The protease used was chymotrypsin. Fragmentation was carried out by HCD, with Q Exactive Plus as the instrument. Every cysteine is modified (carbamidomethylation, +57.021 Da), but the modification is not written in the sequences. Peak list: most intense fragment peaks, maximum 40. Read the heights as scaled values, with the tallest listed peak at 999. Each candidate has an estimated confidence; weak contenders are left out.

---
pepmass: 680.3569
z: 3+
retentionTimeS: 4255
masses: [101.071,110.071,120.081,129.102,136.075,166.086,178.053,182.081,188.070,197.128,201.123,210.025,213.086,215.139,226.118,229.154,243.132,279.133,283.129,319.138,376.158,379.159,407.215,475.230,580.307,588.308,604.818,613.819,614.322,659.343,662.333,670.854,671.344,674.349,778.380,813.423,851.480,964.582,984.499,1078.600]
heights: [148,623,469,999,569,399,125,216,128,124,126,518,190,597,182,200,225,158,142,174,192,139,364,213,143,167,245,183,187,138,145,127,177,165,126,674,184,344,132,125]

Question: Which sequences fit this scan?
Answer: EIIKKLECPDPQIVGHY
Confidence: 0.99

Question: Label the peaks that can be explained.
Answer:
101.071: immonium Q
110.071: immonium H
136.075: immonium Y
182.081: y1+
213.086: int(PD)
215.139: a2+
226.118: int(PQ)
243.132: b2+
319.138: y2+
376.158: y3+
407.215: y7++
475.230: y4+
588.308: y5+
604.818: b10-H2O++
613.819: b10++
614.322: b10++ M+1
674.349: parent-H2O+++
778.380: y13++
813.423: y7+

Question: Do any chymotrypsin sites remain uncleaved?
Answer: Missed cleavages: 1; C-terminal to L6.

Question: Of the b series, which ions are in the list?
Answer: b2 and b10.

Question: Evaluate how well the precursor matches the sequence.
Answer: Error -3.4 ppm vs. calculated m/z 680.3592.